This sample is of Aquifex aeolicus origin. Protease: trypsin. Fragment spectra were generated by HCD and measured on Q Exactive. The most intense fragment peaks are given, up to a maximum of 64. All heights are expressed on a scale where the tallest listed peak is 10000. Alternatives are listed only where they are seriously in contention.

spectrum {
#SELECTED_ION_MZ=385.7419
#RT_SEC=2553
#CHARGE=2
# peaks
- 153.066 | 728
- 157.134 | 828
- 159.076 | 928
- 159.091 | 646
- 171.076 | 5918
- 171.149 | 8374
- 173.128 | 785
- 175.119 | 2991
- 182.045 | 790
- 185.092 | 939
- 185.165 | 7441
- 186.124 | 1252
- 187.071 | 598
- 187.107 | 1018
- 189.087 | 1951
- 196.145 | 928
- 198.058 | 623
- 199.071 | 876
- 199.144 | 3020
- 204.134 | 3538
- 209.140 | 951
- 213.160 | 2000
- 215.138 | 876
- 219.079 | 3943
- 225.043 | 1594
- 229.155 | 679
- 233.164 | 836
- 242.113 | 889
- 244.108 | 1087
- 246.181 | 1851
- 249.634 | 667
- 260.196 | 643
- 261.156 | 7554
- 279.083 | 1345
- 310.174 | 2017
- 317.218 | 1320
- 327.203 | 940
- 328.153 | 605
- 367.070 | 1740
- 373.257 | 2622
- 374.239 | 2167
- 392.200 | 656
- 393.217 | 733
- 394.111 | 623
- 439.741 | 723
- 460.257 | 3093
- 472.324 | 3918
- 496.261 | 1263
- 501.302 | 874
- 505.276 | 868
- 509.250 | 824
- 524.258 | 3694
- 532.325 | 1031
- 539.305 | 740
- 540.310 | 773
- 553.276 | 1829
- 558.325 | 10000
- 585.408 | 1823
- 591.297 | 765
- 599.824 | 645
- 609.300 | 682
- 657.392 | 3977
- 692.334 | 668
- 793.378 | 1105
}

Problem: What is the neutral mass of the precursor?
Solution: By the relation M = (m/z − 1.00728) × 2, M is 769.469 Da.

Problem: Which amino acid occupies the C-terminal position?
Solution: K, lysine.

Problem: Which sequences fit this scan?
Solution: IVGPSLGK
Confidence: secure, 99%
Alternative assignments: -

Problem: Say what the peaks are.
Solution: 204.134: y2+; 317.218: y3+; 501.302: y5+; 558.325: y6+; 657.392: y7+; 213.160: b2+; 186.124: y2-H2O+; 187.107: y2-NH3+; 540.310: y6-H2O+; 185.165: a2+; 242.113: GPS internal

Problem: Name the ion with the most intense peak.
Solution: The identity of the m/z 558.325 peak is y6+: the last 6 residues (GPSLGK), charge 1+.

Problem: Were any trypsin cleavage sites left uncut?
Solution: Zero.

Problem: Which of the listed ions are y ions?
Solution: y2, y3, y5, y6 and y7.